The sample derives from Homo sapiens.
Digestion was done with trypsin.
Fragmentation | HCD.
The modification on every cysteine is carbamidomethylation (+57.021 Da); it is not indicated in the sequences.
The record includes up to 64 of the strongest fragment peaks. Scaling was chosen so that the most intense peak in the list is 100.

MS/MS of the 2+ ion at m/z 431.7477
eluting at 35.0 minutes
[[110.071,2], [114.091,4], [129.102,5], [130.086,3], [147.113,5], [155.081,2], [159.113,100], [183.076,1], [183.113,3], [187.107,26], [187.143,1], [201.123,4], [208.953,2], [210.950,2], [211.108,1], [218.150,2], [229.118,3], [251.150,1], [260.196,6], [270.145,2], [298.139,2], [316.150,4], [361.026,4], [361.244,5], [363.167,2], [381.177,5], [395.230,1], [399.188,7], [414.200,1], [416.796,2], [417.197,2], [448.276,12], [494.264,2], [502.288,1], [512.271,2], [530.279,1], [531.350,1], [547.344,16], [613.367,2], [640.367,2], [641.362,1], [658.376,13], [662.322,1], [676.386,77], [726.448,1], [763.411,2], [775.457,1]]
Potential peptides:
1) SVQ(+0.98)VSTLK (confidence 99%)
Mods: deamidation on Q3
Calculated monoisotopic mass: 861.4807 Da
Error: +0.1 ppm
Intensity explained: 82%
Backbone bonds with an ion: 7 of 7
From protein: Actin-related protein 2/3 complex subunit 1A (ARPC1A, Q92747)
Species: Homo sapiens
Precursor neutral mass: 861.481 Da
Assignments:
[[110.071,2] (?), [114.091,4] (?), [129.102,5] (y1-18), [130.086,3] (y1-17), [147.113,5] (y1), [155.081,2] (?), [159.113,100] (a2), [183.076,1] (?), [183.113,3] (?), [187.107,26] (b2), [187.143,1] (?), [201.123,4] (VQ(+0.98)-28 internal), [208.953,2] (?), [210.950,2] (?), [211.108,1] (?), [218.150,2] (?), [229.118,3] (VQ(+0.98) internal), [251.150,1] (?), [260.196,6] (y2), [270.145,2] (?), [298.139,2] (b3-18), [316.150,4] (b3), [361.026,4] (?), [361.244,5] (y3), [363.167,2] (?), [381.177,5] (?), [395.230,1] (?), [399.188,7] (?), [414.200,1] (?), [416.796,2] (?), [417.197,2] (Q(+0.98)VST internal), [448.276,12] (y4), [494.264,2] (?), [502.288,1] (?), [512.271,2] (?), [530.279,1] (?), [531.350,1] (?), [547.344,16] (y5), [613.367,2] (?), [640.367,2] (?), [641.362,1] (?), [658.376,13] (y6-18), [662.322,1] (?), [676.386,77] (y6), [726.448,1] (?), [763.411,2] (?), [775.457,1] (y7)]